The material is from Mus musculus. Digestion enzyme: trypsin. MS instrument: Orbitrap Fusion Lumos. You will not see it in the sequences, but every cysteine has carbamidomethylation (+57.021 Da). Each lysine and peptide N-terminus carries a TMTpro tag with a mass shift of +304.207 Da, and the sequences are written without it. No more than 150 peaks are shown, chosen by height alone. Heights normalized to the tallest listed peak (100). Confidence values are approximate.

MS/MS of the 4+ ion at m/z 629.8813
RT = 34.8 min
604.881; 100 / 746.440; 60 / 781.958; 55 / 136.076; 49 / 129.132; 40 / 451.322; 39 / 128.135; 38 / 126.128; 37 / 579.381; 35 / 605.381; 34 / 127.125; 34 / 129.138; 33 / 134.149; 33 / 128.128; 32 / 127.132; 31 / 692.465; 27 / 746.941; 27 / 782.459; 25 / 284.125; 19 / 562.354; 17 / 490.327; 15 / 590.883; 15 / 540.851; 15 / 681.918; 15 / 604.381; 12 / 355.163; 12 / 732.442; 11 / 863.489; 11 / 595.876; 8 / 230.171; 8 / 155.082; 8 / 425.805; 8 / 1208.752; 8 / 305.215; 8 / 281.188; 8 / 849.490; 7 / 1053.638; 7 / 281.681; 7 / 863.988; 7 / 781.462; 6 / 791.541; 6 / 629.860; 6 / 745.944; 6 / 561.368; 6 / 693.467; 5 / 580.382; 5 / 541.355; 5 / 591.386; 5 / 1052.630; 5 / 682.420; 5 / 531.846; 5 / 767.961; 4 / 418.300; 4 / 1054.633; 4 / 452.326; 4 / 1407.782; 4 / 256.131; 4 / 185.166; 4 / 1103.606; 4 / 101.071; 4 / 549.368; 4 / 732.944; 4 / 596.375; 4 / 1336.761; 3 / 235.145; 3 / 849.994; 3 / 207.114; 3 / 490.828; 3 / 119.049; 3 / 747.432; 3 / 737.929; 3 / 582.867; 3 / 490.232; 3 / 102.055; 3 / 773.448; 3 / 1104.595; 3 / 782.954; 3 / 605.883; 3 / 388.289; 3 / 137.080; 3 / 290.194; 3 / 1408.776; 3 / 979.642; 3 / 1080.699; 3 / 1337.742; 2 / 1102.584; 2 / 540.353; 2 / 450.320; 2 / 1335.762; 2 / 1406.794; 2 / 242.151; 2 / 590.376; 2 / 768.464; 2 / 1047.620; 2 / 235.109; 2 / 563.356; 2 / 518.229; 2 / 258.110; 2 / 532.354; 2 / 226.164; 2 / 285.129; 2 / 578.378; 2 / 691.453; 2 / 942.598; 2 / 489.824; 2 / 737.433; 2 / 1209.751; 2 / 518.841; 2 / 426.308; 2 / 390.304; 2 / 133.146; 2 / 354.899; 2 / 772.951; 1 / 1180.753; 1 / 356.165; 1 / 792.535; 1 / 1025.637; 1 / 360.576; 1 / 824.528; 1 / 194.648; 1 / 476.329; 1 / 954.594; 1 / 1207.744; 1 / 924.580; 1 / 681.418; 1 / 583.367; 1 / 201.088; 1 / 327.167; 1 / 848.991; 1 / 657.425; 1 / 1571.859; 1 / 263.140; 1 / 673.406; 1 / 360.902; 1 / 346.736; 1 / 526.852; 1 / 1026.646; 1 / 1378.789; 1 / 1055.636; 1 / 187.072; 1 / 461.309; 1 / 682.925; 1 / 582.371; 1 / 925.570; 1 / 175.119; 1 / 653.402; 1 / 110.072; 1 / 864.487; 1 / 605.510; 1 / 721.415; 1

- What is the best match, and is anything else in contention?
  LKETQPGEAYVIQK (0.99)

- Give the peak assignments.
  451.322 [y1] | 226.164 [y1^2] | 579.381 [y2] | 290.194 [y2^2] | 692.465 [y3] | 346.736 [y3^2] | 791.541 [y4] | 954.594 [y5] | 1025.637 [y6] | 418.300 [b1] | 425.805 [b2^2] | 979.642 [b3] | 490.327 [b3^2] | 1080.699 [b4] | 540.851 [b4^2] | 1208.752 [b5] | 604.881 [b5^2] | 653.402 [b6^2] | 681.918 [b7^2] | 746.440 [b8^2] | 781.958 [b9^2] | 863.489 [b10^2] | 561.368 [y2-H2O] | 562.354 [y2-NH3] | 281.681 [y2-NH3^2] | 531.846 [b4-H2O^2] | 595.876 [b5-H2O^2] | 673.406 [b7-NH3^2] | 737.433 [b8-H2O^2] | 737.929 [b8-NH3^2] | 772.951 [b9-H2O^2] | 773.448 [b9-NH3^2] | 390.304 [a1] | 1180.753 [a5] | 155.082 [internal PG] | 187.072 [internal GE] | 201.088 [internal EA] | 207.114 [internal AY-CO] | 235.109 [internal AY] | 235.145 [internal YV-CO] | 242.151 [internal IQ] | 258.110 [internal GEA] | 263.140 [internal YV] | 284.125 [internal PGE] | 327.167 [internal TQP] | 355.163 [internal PGEA] | 518.229 [internal PGEAY] | 101.071 [imm. Q] | 102.055 [imm. E] | 136.076 [imm. Y] | 305.215 [whole tag] | 126.128 [reporter] | 127.125 [reporter] | 127.132 [reporter] | 128.128 [reporter] | 128.135 [reporter] | 129.132 [reporter] | 129.138 [reporter] | 133.146 [reporter] | 134.149 [reporter] | 137.080 [imm. Y 13C] | 285.129 [internal PGE 13C] | 356.165 [internal PGEA 13C] | 426.308 [b2^2 13C] | 452.326 [y1 13C] | 490.828 [b3^2 13C] | 541.355 [b4^2 13C] | 563.356 [y2-NH3 13C] | 580.382 [y2 13C] | 596.375 [b5-H2O^2 13C] | 605.381 [b5^2 13C] | 605.883 [b5^2 13C2] | 682.420 [b7^2 13C] | 682.925 [b7^2 13C2] | 693.467 [y3 13C] | 746.941 [b8^2 13C] | 782.459 [b9^2 13C] | 782.954 [b9^2 13C2] | 863.988 [b10^2 13C] | 864.487 [b10^2 13C2] | 1026.646 [y6 13C] | 1209.751 [b5 13C]

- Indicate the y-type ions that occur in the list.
  y1, y2, y3, y4, y5 and y6.

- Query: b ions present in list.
  b1, b2, b3, b4, b5, b6, b7, b8, b9 and b10.

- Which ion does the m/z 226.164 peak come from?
  Ion y1^2 is the peak at m/z 226.164: the last residue (K), charge 2+.